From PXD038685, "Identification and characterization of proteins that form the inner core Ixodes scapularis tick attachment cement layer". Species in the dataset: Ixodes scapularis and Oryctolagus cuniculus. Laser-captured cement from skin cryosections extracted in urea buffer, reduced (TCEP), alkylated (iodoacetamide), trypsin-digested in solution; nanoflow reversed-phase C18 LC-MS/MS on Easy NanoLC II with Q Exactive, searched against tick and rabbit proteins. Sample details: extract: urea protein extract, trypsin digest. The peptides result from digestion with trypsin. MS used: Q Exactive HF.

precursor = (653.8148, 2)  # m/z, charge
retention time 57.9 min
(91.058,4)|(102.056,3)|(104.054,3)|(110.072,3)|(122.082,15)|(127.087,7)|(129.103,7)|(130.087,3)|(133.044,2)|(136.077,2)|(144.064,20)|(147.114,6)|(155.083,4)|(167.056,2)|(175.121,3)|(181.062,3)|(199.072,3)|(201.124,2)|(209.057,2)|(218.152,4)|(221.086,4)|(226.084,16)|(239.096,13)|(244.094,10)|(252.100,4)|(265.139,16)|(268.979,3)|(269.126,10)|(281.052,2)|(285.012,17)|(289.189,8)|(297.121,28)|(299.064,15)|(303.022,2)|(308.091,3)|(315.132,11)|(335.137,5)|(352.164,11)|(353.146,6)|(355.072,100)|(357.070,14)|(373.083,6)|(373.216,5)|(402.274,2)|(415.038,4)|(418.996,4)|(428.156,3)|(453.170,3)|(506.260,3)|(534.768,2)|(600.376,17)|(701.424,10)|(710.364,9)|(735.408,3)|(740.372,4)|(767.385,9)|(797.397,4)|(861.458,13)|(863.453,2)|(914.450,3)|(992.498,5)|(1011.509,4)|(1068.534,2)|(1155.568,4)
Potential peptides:
1. ENAIC(+57.02)TPTMAAK (fairly confident)
Modified residues: carbamidomethylation on C5 | Theoretical neutral mass: 1305.6057 Da | Precursor error: +7.1 ppm | Bond coverage: 5 of 11 | Order taken from the database: E1-N2, I4-M9
Assignments:
297.12: b3-H2O
226.08: b2-H2O
315.13: b3
244.09: b2
289.19: y3
129.10: y1-H2O
147.11: y1
992.50: y9
218.15: y2
104.05: imm. M
102.06: a1
130.09: y1-NH3
133.04: imm. C(cam)
201.12: y2-NH3